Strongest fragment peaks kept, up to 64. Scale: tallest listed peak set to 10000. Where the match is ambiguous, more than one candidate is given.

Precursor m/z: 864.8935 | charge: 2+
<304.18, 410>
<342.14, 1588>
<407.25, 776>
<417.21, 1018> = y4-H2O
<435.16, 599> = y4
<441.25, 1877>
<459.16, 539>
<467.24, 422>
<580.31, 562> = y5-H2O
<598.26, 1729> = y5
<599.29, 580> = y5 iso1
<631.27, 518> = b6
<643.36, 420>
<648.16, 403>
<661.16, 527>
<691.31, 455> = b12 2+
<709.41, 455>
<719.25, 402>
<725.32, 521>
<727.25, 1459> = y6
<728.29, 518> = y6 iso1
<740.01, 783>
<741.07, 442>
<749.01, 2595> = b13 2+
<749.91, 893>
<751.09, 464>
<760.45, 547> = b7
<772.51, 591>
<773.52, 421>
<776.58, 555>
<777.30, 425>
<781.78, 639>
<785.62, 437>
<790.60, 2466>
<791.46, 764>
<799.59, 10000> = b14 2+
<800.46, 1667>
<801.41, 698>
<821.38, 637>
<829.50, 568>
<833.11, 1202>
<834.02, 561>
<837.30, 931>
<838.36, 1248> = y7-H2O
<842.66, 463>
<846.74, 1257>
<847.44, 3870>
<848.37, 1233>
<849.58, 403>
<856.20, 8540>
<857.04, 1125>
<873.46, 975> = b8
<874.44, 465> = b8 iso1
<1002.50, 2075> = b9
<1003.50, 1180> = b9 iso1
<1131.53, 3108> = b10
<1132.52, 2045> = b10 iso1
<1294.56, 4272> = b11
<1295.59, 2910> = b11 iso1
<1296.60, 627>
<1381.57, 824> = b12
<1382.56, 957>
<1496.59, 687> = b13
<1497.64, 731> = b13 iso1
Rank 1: TENTGKEIEEYSDTL
Conf.: high
Intensity explained: 49%
Neutral mass: 1727.772 Da

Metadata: The instrument was Orbitrap Fusion ETD, and the fragmentation method was CID. Fragments were measured at unit resolution, so match them within 0.5 m/z. Origin: chemical peptide synthesis.